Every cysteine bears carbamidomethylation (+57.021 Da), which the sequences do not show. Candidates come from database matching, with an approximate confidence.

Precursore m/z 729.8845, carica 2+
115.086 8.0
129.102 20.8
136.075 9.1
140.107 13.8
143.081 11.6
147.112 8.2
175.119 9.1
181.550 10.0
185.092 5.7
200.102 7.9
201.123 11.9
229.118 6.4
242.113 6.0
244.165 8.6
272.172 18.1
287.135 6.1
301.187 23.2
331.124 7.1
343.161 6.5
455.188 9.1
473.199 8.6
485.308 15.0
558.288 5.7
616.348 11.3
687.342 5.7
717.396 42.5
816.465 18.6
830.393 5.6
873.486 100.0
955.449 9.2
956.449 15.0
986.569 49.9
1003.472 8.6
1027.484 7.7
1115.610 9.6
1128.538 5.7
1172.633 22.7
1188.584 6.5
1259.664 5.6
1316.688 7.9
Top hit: AAGSGELGVTMK(+56.03)GPK (0.90)
Chemical formula: C62H107N17O21S; Theoretical neutral mass: 1457.7548 Da; Error: -0.3 ppm; Share of listed intensity explained: 75%; Cleavages seen: 13 of 14; Source protein: Filamin-B (FLNB, O75369); Position in protein: 481-495; Order taken from the database: none
Peak assignments: 115.086: a2+, 129.102: y1-H2O+, 143.081: b2+, 147.112: y1+, 200.102: b3+, 201.123: internal VT, 244.165: y2+, 287.135: b4+, 301.187: y3+, 331.124: internal GSGE, 455.188: b6-H2O+, 473.199: b6+, 485.308: y4+, 616.348: y5+, 717.396: y6+, 816.465: y7+, 873.486: y8+, 956.449: b11-H2O+, 986.569: y9+, 1115.610: y10+, 1172.633: y11+, 1259.664: y12+, 1316.688: y13+

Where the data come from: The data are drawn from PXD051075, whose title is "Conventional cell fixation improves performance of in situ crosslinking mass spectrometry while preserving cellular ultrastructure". The study's record names Escherichia coli and Homo sapiens. Experimental condition: strain: A549; material: cells; treatment: no fixation; dose: 1 mM labeling reagent; time: 30 min labeling; medium: Ham's F-12K with 10% FBS. Cleaved with trypsin. Peptides were fragmented with HCD and the spectra were recorded on Orbitrap Eclipse.